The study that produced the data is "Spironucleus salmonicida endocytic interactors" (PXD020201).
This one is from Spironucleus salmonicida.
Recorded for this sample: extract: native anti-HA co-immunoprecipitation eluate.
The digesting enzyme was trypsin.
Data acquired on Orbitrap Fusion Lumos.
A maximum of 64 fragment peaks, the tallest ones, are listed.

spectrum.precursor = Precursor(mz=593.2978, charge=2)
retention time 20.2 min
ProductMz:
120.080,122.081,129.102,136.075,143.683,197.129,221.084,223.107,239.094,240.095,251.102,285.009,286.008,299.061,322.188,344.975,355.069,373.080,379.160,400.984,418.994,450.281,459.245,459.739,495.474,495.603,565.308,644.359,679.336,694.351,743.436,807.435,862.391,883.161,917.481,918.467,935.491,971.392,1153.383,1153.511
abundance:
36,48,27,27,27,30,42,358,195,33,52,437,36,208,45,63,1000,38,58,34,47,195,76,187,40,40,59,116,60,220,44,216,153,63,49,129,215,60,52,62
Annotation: Imm-F 120.080 | y1-H2O 129.102 | Imm-Y 136.075 | a2 223.107 | b2 251.102 | b3 379.160 | y3 450.281 | y7-H2O++ 459.245 | y7-NH3++ 459.739 | y4 565.308 | y5 694.351 | y6 807.435 | y7-H2O 917.481 | y7-NH3 918.467 | y7 935.491
Assignment: SYQIEDFRK (high)
Mods: none; Formula: C53H80N14O17; Calculated mass: 1184.5826 Da; Share of listed intensity explained: 39%; Bond coverage: 5 of 8; Species: Spironucleus salmonicida; Observed mass: 1184.581 Da